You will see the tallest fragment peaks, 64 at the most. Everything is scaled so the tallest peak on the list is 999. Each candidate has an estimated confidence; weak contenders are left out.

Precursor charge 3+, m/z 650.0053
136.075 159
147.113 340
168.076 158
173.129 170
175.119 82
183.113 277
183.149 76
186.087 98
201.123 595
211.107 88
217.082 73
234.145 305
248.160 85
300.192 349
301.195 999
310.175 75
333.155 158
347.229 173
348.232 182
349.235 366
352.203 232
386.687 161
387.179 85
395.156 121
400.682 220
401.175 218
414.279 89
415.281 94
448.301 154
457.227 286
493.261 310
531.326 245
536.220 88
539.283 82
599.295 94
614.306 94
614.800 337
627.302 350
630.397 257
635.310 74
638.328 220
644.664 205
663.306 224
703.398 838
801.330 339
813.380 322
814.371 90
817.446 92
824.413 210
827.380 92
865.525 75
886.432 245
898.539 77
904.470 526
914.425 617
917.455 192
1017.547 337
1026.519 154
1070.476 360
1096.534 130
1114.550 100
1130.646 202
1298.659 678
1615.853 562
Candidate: QGFPNHHLLSNPLSGTTK
How sure: secure, 99%
PTMs: none
Calculated mass: 1946.9963 Da
Error: -1.1 ppm
Backbone bonds with an ion: 10 of 17
Observed mass: 1946.994 Da
Annotation: 703.398 [y7+]; 914.425 [b8-NH3+]; 201.123 [int LS]; 1615.853 [y15+]; 904.470 [y9+]; 147.113 [y1+]; 614.800 [b11-NH3++]; 1017.547 [y10+]; 493.261 [y5+]; 457.227 [b8-H2O++]; 183.113 [int LS-H2O]; 352.203 [y7++]; 400.682 [b7-H2O++]; 401.175 [b7-NH3++]; 1130.646 [y11+]; 173.129 [int LS-CO]; 168.076 [b2-H2O+]; 333.155 [b3+]; 1026.519 [b9-H2O+]; 1114.550 [b10-NH3+]; 186.087 [b2+]; 614.306 [b11-H2O++]; 817.446 [y8+]; 248.160 [y2+]

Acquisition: The biological source of the sample is Nematostella vectensis. Eggs dejellied with cysteine; lysis in 8 M urea/ammonium bicarbonate, DTT/iodoacetamide, trypsin digestion, C18 StageTip desalting; nanoUHPLC 180-min gradient on 50 cm PepMap C18, Q Exactive Plus, data-dependent top-15 HCD. Enzyme: trypsin. These are deconvoluted peaks, so an ion of higher charge, the precursor included, can appear at its 1+ m/z.